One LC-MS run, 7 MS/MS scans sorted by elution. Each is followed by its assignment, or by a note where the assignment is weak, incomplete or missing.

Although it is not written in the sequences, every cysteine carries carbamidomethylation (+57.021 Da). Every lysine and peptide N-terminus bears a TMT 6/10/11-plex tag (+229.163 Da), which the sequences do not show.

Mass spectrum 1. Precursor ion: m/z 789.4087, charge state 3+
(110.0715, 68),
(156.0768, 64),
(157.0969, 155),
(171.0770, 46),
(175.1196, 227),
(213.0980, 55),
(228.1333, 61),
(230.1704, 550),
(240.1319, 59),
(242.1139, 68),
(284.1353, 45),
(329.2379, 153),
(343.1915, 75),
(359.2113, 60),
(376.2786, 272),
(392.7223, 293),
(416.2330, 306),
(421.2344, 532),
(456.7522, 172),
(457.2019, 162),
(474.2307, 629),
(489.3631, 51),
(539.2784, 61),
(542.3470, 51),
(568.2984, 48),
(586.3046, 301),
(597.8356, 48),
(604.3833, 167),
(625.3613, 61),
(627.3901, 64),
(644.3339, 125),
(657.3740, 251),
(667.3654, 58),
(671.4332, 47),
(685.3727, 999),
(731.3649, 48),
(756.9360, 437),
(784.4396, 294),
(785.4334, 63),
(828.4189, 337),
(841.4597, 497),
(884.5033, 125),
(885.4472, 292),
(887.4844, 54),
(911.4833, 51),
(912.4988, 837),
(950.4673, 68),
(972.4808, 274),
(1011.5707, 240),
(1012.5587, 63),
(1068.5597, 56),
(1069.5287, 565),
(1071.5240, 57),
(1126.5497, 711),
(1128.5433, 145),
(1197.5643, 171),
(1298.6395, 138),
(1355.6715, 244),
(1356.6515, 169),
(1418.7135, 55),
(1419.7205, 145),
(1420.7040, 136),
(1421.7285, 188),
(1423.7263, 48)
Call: unidentified

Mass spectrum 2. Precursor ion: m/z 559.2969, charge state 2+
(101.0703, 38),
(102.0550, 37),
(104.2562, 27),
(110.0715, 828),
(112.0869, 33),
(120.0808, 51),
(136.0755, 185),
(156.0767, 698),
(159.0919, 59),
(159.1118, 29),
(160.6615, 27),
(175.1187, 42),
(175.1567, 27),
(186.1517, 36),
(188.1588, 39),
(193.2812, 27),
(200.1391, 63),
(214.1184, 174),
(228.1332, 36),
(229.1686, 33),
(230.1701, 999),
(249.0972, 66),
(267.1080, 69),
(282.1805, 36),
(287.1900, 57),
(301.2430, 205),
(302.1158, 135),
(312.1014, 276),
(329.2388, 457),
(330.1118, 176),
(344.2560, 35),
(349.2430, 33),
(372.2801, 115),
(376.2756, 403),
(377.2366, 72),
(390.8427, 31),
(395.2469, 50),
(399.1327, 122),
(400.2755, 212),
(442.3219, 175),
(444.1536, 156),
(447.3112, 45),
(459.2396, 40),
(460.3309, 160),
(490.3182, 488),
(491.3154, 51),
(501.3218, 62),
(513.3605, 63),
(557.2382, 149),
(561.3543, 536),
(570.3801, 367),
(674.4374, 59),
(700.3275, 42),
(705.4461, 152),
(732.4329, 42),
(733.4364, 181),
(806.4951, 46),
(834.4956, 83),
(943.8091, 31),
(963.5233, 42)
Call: not identified

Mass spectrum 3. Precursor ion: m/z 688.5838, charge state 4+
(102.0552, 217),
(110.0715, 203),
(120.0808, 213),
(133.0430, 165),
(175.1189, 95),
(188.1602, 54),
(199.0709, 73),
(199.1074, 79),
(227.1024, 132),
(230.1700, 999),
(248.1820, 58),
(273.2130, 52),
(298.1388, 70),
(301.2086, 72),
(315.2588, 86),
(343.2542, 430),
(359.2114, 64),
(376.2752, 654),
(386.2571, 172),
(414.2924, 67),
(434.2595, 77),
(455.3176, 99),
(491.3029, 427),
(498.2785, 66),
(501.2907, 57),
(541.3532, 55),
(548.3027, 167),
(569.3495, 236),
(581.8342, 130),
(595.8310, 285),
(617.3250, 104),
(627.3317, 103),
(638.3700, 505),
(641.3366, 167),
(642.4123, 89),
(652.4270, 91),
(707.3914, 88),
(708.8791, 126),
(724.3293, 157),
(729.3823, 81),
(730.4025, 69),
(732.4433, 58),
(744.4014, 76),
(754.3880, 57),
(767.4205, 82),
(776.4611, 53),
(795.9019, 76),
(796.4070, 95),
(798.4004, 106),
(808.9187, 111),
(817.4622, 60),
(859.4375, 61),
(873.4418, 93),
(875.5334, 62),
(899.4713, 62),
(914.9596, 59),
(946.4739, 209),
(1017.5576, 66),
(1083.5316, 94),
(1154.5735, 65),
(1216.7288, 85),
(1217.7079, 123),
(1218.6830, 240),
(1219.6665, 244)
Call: no confident match

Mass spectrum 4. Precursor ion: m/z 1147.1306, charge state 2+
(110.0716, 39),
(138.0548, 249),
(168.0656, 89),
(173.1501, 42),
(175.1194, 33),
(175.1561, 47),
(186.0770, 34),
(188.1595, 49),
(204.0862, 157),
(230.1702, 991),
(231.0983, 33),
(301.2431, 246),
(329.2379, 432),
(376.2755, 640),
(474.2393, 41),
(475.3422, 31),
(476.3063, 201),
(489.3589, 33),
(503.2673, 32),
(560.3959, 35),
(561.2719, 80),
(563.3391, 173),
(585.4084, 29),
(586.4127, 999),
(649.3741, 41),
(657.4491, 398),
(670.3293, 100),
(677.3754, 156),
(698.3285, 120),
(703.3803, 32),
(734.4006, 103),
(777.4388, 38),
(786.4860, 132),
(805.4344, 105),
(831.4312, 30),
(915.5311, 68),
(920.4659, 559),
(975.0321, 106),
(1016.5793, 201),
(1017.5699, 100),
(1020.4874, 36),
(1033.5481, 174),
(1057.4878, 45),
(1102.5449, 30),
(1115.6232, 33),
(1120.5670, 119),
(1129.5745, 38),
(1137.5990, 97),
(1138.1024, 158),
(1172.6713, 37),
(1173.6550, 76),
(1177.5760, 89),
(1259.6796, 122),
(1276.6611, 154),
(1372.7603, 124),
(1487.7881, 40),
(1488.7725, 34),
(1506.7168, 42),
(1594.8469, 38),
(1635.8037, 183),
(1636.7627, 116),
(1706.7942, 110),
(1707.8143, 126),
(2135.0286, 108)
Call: no reliable match

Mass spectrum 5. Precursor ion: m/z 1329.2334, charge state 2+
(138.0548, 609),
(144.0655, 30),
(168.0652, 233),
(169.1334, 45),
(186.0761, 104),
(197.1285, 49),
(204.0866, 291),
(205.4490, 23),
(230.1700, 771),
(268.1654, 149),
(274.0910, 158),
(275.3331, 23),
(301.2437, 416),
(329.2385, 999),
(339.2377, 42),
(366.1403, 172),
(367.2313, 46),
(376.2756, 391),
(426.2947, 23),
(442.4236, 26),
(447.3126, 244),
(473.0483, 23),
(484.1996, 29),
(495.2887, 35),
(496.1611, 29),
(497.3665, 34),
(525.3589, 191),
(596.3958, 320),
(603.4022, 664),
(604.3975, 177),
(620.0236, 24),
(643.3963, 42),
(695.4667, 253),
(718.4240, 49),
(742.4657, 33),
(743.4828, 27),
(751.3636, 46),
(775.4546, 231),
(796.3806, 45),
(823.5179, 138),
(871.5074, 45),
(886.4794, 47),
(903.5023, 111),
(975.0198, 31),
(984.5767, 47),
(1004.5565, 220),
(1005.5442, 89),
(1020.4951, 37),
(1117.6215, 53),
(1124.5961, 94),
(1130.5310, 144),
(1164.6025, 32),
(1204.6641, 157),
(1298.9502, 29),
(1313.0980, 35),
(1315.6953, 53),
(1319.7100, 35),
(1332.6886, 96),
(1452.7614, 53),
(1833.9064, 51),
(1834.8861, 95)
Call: unidentified

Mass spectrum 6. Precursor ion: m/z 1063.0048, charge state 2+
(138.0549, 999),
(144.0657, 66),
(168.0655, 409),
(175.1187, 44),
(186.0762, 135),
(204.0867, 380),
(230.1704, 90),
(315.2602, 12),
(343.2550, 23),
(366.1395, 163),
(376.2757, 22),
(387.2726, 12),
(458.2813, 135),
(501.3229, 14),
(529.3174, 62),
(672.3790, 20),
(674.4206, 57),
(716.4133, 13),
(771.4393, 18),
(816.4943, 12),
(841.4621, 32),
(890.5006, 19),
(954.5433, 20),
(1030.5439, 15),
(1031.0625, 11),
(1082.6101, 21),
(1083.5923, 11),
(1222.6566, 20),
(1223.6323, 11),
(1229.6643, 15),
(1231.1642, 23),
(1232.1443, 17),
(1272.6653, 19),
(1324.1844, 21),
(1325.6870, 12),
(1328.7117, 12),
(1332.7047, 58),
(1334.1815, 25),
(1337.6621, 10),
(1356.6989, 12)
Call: not identified

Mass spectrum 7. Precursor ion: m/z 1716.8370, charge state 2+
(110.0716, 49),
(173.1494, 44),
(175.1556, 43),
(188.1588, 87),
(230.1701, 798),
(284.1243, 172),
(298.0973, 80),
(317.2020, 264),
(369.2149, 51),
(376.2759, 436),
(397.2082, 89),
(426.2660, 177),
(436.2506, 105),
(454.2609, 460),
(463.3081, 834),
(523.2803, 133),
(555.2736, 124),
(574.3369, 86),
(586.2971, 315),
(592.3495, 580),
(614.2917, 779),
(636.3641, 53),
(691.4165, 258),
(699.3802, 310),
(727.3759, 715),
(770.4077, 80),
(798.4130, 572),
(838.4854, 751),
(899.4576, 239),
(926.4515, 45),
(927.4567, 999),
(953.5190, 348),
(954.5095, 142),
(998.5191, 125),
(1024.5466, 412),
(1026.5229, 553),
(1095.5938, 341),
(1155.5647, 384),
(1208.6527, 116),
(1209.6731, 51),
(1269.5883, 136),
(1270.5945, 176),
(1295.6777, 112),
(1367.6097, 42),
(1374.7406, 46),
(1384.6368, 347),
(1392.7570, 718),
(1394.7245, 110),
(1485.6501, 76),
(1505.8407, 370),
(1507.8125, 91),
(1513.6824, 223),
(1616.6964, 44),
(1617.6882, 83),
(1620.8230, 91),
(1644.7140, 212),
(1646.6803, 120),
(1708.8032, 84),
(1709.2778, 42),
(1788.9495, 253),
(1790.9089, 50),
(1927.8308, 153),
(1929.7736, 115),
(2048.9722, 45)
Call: SHCIAEVENDEMPADLPSLAADFVESK 99%
Peak identities: {"imm H": 110.0716, "tag ion": 230.1701, "internal PAD": 284.1243, "internal HC": 298.0973, "b1": 317.2020, "internal PSLA": 369.2149, "y1": 376.2759, "internal PADL": 397.2082, "a2": 426.2660, "b2-18": 436.2506, "b2": 454.2609, "y2": 463.3081, "internal PSLAAD": 555.2736, "y3-18": 574.3369, "a3": 586.2971, "y3": 592.3495, "b3": 614.2917, "y4": 691.4165, "a4": 699.3802, "b4": 727.3759, "b5": 798.4130, "y5": 838.4854, "a6": 899.4576, "b6": 927.4567, "y6": 953.5190, "y7": 1024.5466, "b7": 1026.5229, "y8": 1095.5938, "b8": 1155.5647, "b10-17": 1367.6097, "y11-18": 1374.7406, "b10": 1384.6368, "y11": 1392.7570, "y12": 1505.8407, "b11": 1513.6824, "b12": 1644.7140, "y15": 1788.9495, "b15": 1927.8308}

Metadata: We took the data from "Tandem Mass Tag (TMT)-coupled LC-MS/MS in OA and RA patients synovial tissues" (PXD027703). The sample was taken from Homo sapiens. Sample conditions: run type: fraction series; material: synovial tissue; mixed groups: rheumatoid arthritis pools and osteoarthritis pools; extract: high pH reversed-phase peptide fraction. Protein cleavage by trypsin. Fragment spectra were generated by HCD and measured on Q Exactive.